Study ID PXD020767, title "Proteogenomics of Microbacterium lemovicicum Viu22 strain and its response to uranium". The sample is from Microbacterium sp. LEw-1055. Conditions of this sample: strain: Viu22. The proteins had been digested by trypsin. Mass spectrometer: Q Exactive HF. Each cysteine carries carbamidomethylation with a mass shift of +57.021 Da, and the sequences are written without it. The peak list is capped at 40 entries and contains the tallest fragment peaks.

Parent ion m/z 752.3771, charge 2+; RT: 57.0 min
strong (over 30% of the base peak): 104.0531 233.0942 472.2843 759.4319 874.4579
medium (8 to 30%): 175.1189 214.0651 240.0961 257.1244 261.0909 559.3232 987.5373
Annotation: 104.0531 imm. M | 175.1189 y1+ | 233.0942 a2+ | 257.1244 internal QQ | 261.0909 b2+ | 472.2843 y4+ | 559.3232 y5+ | 759.4319 y7+ | 874.4579 y8+ | 987.5373 y9+
Peptide call: MEQQIDSLSPVTR
Probability: 99%
Modifications: none
Formula: C62H106N18O23S
Calculated monoisotopic mass: 1502.7399 Da
Matched intensity: 87%
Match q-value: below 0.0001
Residues the ladder does not order: M1-E2, S7-L8, P10-T12